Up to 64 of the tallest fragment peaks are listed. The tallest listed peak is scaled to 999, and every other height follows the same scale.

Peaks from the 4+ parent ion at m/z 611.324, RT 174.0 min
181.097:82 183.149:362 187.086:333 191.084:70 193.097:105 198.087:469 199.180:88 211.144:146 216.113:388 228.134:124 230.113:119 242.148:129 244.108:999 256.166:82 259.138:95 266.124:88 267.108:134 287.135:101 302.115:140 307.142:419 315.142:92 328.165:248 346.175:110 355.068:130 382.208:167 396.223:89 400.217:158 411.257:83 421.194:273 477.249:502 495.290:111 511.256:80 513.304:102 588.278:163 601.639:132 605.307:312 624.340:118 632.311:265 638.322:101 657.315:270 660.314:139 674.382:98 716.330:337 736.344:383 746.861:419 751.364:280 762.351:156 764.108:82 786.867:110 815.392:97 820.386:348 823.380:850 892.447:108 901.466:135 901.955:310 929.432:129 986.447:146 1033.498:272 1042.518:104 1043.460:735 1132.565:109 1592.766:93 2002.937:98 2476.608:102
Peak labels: b3-H2O 198.087, int(SAA) 230.113, int(AAL) 256.166, a4 259.138, y2-H2O 266.124, y2-NH3 267.108, b4 287.135, b5-H2O 382.208, b5 400.217, y3 421.194, b6-H2O 495.290, b6 513.304, b7-NH3 624.340, y10^2 632.311, y5 657.315, y12^2 746.861, y6 820.386, y15^2 901.466, y8 1033.498, y9 1132.565
Proposed sequence: GSAALLQPLVTQMVNVYHVHQH (99%)
Chemical formula: C109H172N32O30S | Explained intensity: 28% | Cleavages seen: 11 of 21 | Stretches of unproven order: G1-A4, P8-V10, T11-Q12, N15-V16, H18-V19, H20-H22

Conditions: The origin of the sample is Homo sapiens. Conditions of this sample: strain: K562; treatment: none (nuclear proteome); extract: nuclear extract, FASP digest; method: label-free, SAX fractionation; fraction: SAX pH 4. The technique used to fragment the peptides was HCD.